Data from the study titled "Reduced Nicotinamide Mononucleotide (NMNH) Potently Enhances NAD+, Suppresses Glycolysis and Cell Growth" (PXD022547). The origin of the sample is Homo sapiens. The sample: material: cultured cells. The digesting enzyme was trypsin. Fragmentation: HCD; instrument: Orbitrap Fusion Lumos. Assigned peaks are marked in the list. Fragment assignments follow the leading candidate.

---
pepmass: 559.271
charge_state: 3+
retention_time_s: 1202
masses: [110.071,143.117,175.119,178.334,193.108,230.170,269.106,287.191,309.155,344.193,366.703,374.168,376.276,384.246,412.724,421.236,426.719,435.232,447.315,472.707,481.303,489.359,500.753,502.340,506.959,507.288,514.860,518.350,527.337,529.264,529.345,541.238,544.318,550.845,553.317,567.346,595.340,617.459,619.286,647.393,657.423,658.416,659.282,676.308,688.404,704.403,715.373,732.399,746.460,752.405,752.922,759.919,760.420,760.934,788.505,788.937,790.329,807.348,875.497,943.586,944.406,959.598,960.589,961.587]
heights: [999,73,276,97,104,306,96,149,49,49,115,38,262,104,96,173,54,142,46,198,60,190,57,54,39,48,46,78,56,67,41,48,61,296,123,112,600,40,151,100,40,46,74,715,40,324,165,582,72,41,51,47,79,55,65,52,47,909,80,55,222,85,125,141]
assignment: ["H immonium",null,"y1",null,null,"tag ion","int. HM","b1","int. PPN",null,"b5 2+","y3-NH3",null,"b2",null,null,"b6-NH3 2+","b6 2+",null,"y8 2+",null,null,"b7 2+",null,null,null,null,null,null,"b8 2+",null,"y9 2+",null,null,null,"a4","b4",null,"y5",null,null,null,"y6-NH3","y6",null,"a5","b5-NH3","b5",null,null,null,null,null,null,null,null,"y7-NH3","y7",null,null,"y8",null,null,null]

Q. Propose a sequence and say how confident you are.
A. [+229.1629]-GPPNHHMGPMSER (0.99)

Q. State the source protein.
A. pre-mRNA 3' end processing protein WDR33 (WDR33, Q9C0J8), residues 961 to 973.

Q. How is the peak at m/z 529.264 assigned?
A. You are looking at b8 2+ at m/z 529.264, which corresponds to the first 8 residues (GPPNHHMG), charge 2+.